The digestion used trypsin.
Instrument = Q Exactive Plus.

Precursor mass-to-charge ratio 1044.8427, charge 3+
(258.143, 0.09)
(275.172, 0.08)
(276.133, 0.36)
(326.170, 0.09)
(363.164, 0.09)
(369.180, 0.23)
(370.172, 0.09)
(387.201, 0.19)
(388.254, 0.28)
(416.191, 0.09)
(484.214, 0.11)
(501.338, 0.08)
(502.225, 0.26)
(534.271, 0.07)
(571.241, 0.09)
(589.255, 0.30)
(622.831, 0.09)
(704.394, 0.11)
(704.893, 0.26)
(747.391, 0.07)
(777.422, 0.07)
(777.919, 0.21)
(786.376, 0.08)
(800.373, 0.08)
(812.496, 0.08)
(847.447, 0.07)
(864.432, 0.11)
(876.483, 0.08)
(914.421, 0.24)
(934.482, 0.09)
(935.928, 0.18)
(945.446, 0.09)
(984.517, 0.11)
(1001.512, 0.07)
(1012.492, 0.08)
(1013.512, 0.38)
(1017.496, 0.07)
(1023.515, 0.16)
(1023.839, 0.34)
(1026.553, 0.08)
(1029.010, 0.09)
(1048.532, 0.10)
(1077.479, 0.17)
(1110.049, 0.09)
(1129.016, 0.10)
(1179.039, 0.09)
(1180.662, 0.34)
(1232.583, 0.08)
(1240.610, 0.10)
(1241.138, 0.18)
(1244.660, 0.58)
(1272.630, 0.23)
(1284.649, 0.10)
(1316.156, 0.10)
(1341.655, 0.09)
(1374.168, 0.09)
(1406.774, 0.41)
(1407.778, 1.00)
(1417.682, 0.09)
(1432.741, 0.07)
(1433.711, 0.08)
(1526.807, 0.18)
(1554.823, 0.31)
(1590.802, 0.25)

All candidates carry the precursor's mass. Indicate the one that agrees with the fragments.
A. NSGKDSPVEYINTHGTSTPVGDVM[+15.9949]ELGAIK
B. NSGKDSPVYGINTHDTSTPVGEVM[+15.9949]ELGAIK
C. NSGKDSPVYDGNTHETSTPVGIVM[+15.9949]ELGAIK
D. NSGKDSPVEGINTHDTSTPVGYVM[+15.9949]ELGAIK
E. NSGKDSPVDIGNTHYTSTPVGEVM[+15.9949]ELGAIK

NSGKDSPVEYINTHGTSTPVGDVM[+15.9949]ELGAIK, option A. Series b and y, matched ions: 20 for A, 11 for B, 10 for C, 12 for D and 10 for E.

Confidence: firm
Identified fragments: 326.17: int PVE, 370.17: b4-NH3, 387.20: b4, 388.25: y4, 484.21: b5-H2O, 501.34: y5, 502.23: b5, 571.24: b6-H2O, 589.26: b6, 622.83: y12^2+, 777.42: y7, 800.37: b15^2+, 864.43: y17^2+, 876.48: y8, 914.42: b9, 935.93: b18-H2O^2+, 1023.52: prec-CH4SO^3+, 1048.53: y10, 1077.48: b10, 1110.05: y21^2+, 1129.02: b22^2+, 1180.66: y12-CH4SO, 1244.66: y12, 1272.63: y24^2+, 1316.16: y25^2+, 1432.74: y14, 1526.81: y16-CH4SO, 1590.80: y16